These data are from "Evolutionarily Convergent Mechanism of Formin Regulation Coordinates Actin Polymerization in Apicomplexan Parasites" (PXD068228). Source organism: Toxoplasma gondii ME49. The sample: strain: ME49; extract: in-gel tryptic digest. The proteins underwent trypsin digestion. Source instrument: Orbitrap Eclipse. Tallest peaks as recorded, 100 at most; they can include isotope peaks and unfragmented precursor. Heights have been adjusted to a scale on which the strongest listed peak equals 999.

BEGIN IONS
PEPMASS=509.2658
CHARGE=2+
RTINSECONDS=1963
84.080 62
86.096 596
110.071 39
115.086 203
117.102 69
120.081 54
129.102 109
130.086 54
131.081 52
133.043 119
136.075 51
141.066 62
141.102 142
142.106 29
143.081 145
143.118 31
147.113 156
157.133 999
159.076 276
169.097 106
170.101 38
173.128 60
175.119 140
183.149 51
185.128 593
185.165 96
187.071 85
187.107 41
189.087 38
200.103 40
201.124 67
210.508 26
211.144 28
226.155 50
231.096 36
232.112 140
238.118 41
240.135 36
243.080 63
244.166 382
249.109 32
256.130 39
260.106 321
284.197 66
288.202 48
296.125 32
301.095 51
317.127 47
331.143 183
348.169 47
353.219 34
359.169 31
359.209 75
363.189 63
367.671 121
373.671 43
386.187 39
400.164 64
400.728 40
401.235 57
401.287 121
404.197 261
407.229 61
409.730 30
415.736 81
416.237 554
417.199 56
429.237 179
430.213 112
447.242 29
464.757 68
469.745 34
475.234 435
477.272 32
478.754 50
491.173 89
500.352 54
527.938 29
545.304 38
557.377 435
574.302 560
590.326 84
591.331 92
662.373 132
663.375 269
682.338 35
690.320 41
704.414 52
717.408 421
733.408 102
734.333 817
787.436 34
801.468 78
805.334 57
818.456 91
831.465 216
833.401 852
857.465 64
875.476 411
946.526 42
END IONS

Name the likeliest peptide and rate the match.
AIVC(+57.02)VAC(+57.02)PK
Estimated confidence: high

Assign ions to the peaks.
157.133 a2; 833.401 y7; 734.333 y6; 86.096 imm L/I; 185.128 b2; 574.302 y5; 475.234 y4; 244.166 y2; 260.106 internal VC(+57.02); 404.197 y3; 331.143 internal C(+57.02)VA; 147.113 y1; 232.112 internal VC(+57.02)-CO; 367.671 y6++; 133.043 imm C(cam); 430.213 internal VC(+57.02)VA; 129.102 y1-H2O; 491.173 internal C(+57.02)VAC(+57.02); 284.197 b3; 84.080 imm K-NH3; 130.086 y1-NH3; 226.155 y2-H2O; 238.118 y4++; 386.187 y3-H2O

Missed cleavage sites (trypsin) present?
No, none.

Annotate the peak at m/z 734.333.
mz=734.333; ion=y6; description=the last 6 residues (CVACPK), charge 1+

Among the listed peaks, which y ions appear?
y1, y2, y3, y4, y5, y6 and y7.